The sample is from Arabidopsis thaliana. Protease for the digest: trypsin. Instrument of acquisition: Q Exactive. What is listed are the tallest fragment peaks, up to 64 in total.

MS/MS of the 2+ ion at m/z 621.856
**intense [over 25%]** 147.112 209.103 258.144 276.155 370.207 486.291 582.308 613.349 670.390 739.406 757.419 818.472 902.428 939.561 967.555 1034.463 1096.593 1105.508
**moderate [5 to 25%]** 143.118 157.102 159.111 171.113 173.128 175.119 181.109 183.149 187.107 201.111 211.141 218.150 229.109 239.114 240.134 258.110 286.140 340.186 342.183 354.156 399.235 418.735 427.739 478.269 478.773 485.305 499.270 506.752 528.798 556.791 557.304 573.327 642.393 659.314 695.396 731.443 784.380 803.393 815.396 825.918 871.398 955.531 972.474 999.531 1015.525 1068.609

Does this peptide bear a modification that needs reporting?
No reportable modification.

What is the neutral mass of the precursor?
That works out to 1241.697 Da: (m/z − 1.00728) × 2.

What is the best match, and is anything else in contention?
RIESALSPLEK
Confidence: confident, 99%

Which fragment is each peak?
y1 at 147.112, y2 at 276.155, y4 at 486.291, y5 at 573.327, b3 at 399.235, b5 at 557.304, b6 at 670.390, b7 at 757.419, b8^2+ at 427.739, b9 at 967.555, b10 at 1096.593, y2-H2O at 258.144, b7-H2O at 739.406, b7-H2O^2+ at 370.207, b8-H2O^2+ at 418.735, a6 at 642.393, a9 at 939.561, a10 at 1068.609, internal-PLE at 340.186

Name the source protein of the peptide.
Scar-like domain-containing protein WAVE 5 (WAVE5, Q5XPK0), residues 83 to 93; it is shared, with other genes numbering 3.

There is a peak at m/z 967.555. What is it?
Peak m/z 967.555 -> b9: the first 9 residues (RIESALSPL), charge 1+.